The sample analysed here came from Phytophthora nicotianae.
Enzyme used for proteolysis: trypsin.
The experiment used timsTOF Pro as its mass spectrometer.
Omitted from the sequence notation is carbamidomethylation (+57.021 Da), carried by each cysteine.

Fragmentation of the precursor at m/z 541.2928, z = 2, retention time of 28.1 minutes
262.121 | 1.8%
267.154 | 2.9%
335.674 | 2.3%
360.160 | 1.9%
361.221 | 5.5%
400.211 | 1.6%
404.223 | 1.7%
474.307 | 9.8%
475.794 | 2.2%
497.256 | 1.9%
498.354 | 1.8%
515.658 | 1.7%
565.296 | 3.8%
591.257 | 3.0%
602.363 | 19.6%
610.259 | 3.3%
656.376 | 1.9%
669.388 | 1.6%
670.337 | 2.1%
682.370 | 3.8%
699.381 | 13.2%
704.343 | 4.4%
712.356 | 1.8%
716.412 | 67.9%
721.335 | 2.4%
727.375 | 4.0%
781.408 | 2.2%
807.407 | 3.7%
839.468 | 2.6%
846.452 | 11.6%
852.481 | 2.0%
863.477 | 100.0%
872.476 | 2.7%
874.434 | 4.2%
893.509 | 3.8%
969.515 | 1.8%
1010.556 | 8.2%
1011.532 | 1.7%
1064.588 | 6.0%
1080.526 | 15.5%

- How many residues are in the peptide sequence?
  The peptide is 9 residues long.

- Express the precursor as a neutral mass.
  1080.571 Da [(m/z − 1.00728) × 2].

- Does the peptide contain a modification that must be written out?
  The answer is no.

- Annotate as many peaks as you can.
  {"361.221": "y3", "474.307": "y4", "602.363": "y5", "716.412": "y6", "863.477": "y7", "1010.556": "y8", "699.381": "y6-NH3", "846.452": "y7-NH3", "497.256": "y8-NH3²⁺", "591.257": "b5-NH3", "704.343": "b6-NH3", "262.121": "int FN"}

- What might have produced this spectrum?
  AFFNQLSVR (prob. 99%)

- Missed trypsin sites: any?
  No, none.

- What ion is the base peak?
  Peak at m/z 863.477, assigned y7: the last 7 residues (FNQLSVR), charge 1+.

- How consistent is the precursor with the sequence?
  That is an error of -0.5 ppm, since the calculated m/z is 541.2931.